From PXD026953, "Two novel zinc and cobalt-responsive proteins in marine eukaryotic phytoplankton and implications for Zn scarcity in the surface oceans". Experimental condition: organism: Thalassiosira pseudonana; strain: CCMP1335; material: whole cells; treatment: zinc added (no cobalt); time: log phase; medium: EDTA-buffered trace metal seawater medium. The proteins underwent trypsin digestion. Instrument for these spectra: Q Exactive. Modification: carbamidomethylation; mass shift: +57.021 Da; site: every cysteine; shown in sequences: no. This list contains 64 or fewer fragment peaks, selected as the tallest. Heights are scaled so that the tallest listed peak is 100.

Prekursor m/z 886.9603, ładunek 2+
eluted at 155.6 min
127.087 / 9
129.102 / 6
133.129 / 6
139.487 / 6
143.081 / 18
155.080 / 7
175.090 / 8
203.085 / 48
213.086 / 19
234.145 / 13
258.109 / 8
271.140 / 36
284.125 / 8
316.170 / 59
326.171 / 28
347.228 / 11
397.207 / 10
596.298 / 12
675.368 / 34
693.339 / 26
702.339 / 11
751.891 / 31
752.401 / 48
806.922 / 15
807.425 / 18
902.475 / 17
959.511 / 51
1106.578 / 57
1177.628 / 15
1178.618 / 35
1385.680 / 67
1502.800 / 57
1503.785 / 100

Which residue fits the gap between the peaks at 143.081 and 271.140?
A difference of 128.059 is observed; it matches glutamine (Q), residue mass 128.059.

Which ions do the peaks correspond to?
mz,ion
234.145,y2 +SK
347.228,y3 +I
675.368,y6 +AQE
959.511,y9 +GQV
1106.578,y10 +F
1177.628,y11 +A
1502.800,y14 +PDL
751.891,y14 2+
143.081,b2 +AA
271.140,b3 +Q
596.298,b6 +PDL
129.102,y1-H2O
806.922,y15-H2O 2+
807.425,y15-NH3 2+
213.086,internal PD
258.109,internal QE
326.171,internal PDL
397.207,internal PDLA

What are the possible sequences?
AAQPDLAFGQVAQEISK
Estimated confidence: almost certain

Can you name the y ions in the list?
y2, y3, y6, y9, y10, y11 and y14.